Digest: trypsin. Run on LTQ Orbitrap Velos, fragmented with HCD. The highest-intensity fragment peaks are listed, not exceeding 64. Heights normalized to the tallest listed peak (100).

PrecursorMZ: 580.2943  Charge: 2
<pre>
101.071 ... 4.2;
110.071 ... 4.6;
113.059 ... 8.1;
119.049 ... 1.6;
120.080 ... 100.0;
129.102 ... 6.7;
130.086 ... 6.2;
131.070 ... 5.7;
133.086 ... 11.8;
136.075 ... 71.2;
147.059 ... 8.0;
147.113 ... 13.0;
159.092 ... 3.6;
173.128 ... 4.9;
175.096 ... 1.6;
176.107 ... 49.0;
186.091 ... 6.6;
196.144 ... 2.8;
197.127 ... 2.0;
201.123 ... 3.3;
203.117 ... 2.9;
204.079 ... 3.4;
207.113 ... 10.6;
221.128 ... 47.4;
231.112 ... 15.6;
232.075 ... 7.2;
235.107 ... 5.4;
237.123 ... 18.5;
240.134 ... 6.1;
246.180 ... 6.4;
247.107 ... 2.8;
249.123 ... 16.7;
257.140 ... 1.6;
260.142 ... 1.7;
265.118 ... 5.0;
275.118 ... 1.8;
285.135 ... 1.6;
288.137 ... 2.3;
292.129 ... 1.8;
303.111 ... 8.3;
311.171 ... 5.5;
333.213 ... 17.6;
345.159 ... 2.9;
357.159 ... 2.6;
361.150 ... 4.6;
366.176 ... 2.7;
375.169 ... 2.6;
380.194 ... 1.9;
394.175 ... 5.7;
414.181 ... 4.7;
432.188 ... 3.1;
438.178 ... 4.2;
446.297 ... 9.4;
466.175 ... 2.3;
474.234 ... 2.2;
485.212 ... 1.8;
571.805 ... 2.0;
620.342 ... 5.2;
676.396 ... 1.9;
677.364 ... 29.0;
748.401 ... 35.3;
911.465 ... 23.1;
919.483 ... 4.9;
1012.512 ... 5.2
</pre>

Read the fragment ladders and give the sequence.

A precursor at m/z 580.2943 with charge 2+ means a neutral mass of 1158.574 Da.

Stepping through the y ions from the C-terminus, beginning from water plus a proton (19.018):
y1 147.113: +128.095 = K
y2 246.180: +99.067 = V
y3 333.213: +87.033 = S
y4 446.297: +113.084 = L/I
y? 620.342: +174.045 = perhaps S + S
y? 677.364: +57.022 = G
y? 748.401: +71.037 = A
y? 911.465: +163.064 = Y
y? 1012.512: +101.047 = T
Delta mass, final y ion to intact peptide (MH+): 147.07 = F

That gives FTYAG[174.045]LSVK; these steps do not settle the rest. Mass does not tell L from I, so L stands for either.

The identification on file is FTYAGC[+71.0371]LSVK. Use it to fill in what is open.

174.045 Da is C[+71.0371], whose residues add up to 174.046.
Total: 1158.574 Da calculated, 1158.574 Da from the precursor.

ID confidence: very likely
Fragment annotation: 120.080 Imm-F, 129.102 y1-H2O+, 130.086 y1-NH3+, 136.075 Imm-Y, 147.113 y1+, 173.128 LS-CO internal, 201.123 LS internal, 204.079 GC[+71.0371]-CO internal, 207.113 YA-CO internal, 221.128 a2+, 231.112 b2-H2O+, 232.075 GC[+71.0371] internal, 235.107 YA internal, 237.123 TY-CO internal, 246.180 y2+, 247.107 TY-H2O internal, 249.123 b2+, 260.142 C[+71.0371]L-CO internal, 265.118 TY internal, 288.137 C[+71.0371]L internal, 292.129 YAG internal, 303.111 AGC[+71.0371] internal, 333.213 y3+, 345.159 GC[+71.0371]L internal, 357.159 C[+71.0371]LS-H2O internal, 375.169 C[+71.0371]LS internal, 394.175 b3-H2O+, 432.188 GC[+71.0371]LS internal, 446.297 y4+, 466.175 YAGC[+71.0371] internal, 474.234 C[+71.0371]LSV internal, 620.342 y5+, 677.364 y6+, 748.401 y7+, 911.465 y8+, 1012.512 y9+